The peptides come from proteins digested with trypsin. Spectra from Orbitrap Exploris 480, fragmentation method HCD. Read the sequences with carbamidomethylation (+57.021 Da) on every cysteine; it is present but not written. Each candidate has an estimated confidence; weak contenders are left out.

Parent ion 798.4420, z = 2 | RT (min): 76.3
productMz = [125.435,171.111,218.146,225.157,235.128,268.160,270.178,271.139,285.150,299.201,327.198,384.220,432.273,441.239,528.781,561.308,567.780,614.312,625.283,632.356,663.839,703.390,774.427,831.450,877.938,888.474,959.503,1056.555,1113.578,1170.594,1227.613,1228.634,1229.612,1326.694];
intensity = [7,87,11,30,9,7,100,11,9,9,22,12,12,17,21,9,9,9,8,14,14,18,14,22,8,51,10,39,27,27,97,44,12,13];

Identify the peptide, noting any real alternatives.
VAVVGGGPAGGAAAETLAK, probability 0.99

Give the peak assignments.
171.111 b2; 218.146 y2; 270.178 b3; 271.139 int VGGG; 327.198 int AVVG; 432.273 y4; 528.781 y12(2+); 614.312 y15(2+); 632.356 y6; 663.839 y16(2+); 703.390 y7; 774.427 y8; 831.450 y9; 888.474 y10; 959.503 y11; 1056.555 y12; 1113.578 y13; 1170.594 y14; 1227.613 y15; 1326.694 y16

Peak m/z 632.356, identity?
The peak at m/z 632.356 is y6: the last 6 residues (AETLAK), charge 1+.

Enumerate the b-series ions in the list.
b2 and b3.